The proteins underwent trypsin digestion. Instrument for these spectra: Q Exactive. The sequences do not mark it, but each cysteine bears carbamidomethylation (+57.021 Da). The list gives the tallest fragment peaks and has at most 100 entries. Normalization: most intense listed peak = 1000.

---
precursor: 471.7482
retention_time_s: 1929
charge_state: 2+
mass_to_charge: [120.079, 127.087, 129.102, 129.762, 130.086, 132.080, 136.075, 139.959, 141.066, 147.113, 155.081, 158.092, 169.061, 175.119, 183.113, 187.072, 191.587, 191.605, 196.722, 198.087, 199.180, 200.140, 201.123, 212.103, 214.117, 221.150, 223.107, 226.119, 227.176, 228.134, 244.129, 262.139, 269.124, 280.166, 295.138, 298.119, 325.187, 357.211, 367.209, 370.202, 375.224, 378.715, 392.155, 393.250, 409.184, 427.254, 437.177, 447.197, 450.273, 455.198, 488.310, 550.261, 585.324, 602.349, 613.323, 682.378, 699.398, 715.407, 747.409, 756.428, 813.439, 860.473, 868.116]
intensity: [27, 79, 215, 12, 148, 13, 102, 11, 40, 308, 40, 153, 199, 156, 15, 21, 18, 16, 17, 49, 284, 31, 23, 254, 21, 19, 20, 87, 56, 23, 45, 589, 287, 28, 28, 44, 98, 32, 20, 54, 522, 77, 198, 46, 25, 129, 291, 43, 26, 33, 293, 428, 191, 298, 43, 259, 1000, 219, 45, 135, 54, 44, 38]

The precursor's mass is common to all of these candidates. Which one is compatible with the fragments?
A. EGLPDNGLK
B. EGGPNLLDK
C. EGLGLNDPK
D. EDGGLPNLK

Choice B, EGGPNLLDK. Matching the b and y ions to the spectrum gives 5 for A, 10 for B, 5 for C and 2 for D.

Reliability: 99%
Peak identities:
| m/z | ion |
|---|---|
| 147.113 | y1 +K |
| 262.139 | y2 +D |
| 375.224 | y3 +L |
| 488.310 | y4 +L |
| 602.349 | y5 +N |
| 699.398 | y6 +P |
| 756.428 | y7 +G |
| 378.715 | y7^2+ |
| 813.439 | y8 +G |
| 187.072 | b2 +EG |
| 129.102 | y1-18 |
| 130.086 | y1-17 |
| 244.129 | y2-18 |
| 357.211 | y3-18 |
| 585.324 | y5-17 |
| 682.378 | y6-17 |
| 370.202 | y7-17^2+ |
| 169.061 | b2-18 |
| 437.177 | b5-18 |
| 550.261 | b6-18 |
| 127.087 | int(GP-28) |
| 155.081 | int(GP) |
| 199.180 | int(LL-28) |
| 200.140 | int(NL-28) |
| 212.103 | int(PN) |
| 227.176 | int(LL) |
| 228.134 | int(NL) |
| 269.124 | int(GPN) |
| 325.187 | int(PNL) |